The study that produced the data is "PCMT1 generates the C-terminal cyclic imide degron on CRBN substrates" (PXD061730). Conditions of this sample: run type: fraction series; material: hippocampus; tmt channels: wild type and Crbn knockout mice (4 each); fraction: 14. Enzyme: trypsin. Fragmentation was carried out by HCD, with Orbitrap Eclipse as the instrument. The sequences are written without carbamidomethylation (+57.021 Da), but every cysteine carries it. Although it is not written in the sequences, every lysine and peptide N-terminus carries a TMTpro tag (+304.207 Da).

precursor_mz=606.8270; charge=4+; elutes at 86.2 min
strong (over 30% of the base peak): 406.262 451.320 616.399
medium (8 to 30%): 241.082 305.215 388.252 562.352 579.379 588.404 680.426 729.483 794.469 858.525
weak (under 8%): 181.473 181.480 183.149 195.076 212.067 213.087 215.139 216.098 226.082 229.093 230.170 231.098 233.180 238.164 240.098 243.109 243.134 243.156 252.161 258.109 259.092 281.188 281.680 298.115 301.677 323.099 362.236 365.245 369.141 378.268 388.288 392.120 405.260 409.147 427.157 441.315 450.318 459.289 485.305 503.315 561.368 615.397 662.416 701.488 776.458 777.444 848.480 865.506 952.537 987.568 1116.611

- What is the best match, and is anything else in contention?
  TPIIEEEQNNSANTQK
Match probability: 99%

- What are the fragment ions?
  215.139: IE-28 internal, 216.098: NT internal, 229.093: NN internal, 231.098: EE-28 internal, 240.098: EQ-18 internal, 241.082: EE-18 internal, 243.109: QN internal, 243.134: IE internal, 258.109: EQ internal, 259.092: EE internal, 281.680: y2-17^2, 305.215: cleaved tag, 378.268: a1, 406.262: b1, 451.320: y1, 485.305: b2-18, 503.315: b2, 561.368: y2-18, 562.352: y2-17, 579.379: y2, 588.404: a3, 616.399: b3, 662.416: y3-18, 680.426: y3, 701.488: a4, 729.483: b4, 776.458: y4-18, 777.444: y4-17, 794.469: y4, 848.480: y5-17, 858.525: b5, 865.506: y5, 952.537: y6, 987.568: b6, 1116.611: b7

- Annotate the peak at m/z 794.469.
  Assignment for m/z 794.469: y4, i.e. the last 4 residues (NTQK), charge 1+.

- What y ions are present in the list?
  y1, y2, y3, y4, y5 and y6.

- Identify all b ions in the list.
  b1, b2, b3, b4, b5, b6 and b7.